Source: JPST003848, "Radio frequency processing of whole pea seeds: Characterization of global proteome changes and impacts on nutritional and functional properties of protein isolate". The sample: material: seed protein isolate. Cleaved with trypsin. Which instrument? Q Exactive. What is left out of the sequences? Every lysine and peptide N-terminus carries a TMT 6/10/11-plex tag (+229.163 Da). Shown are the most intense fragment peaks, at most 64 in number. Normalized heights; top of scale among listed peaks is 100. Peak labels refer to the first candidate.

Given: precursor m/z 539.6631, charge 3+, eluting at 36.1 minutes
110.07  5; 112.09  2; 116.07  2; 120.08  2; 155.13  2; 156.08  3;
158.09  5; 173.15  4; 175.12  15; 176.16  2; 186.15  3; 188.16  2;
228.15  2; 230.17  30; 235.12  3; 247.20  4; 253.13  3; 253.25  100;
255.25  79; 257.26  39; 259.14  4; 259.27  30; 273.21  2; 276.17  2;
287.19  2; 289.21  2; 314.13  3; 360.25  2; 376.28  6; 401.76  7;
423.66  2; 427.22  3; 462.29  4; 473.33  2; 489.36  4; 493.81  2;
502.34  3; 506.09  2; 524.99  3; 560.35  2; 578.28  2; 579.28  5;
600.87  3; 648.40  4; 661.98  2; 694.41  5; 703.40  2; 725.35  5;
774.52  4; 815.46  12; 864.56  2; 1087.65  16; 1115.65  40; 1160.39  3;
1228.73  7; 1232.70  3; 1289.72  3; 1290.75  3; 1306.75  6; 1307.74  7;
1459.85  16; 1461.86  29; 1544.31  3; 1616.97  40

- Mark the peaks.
  175.12  y1 +R
276.17  y2 +T
502.34  y4 +IL
815.46  y7 +PSE
287.19  b1 +G
401.76  b4^2 +TGK
493.81  b6^2 +PS
1115.65  b7 +E
1228.73  b8 +I
158.09  y1-NH3
259.14  y2-NH3
360.25  a2
1087.65  a7
1616.97  parent
112.09  R-NH3 immonium
230.17  cleaved tag

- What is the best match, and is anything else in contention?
  GTGKPSEILTR - 99%

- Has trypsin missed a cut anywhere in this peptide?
  No missed sites.

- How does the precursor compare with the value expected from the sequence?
  theoretical_mz=539.6627; error=+0.7 ppm.